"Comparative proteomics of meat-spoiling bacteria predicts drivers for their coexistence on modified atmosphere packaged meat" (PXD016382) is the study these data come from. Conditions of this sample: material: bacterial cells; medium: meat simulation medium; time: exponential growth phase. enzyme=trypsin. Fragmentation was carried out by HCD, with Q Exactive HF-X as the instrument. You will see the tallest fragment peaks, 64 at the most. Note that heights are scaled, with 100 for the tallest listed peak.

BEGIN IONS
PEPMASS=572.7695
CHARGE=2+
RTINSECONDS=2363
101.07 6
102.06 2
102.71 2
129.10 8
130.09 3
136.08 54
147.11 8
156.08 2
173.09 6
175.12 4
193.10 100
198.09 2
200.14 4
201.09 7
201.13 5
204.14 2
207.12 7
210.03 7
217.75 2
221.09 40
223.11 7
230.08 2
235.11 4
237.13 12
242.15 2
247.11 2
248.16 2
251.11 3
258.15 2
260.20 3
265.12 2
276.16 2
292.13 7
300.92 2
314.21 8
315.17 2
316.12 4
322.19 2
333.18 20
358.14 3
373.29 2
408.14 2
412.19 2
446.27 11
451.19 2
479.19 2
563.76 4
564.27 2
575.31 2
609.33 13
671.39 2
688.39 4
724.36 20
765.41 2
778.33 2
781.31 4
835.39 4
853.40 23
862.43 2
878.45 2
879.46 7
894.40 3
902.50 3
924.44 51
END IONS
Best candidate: GYAEDYLGEK (99%)
Molecular formula: C51H73N11O19
Intensity explained: 76%
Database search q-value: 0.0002
Residues whose order the peaks leave open: G1-Y2
Fragment ions: 102.06 Imm-E, 129.10 y1-H2O, 130.09 y1-NH3, 136.08 Imm-Y, 147.11 y1, 173.09 internal-AE-CO, 193.10 a2, 201.09 internal-AE, 207.12 internal-YA-CO, 221.09 b2, 235.11 internal-YA, 258.15 y2-H2O, 276.16 y2, 292.13 b3, 315.17 y3-H2O, 316.12 internal-AED, 333.18 y3, 408.14 internal-EDY, 446.27 y4, 479.19 internal-YAED, 563.76 precursor-H2O++, 609.33 y5, 724.36 y6, 835.39 y7-H2O, 853.40 y7, 924.44 y8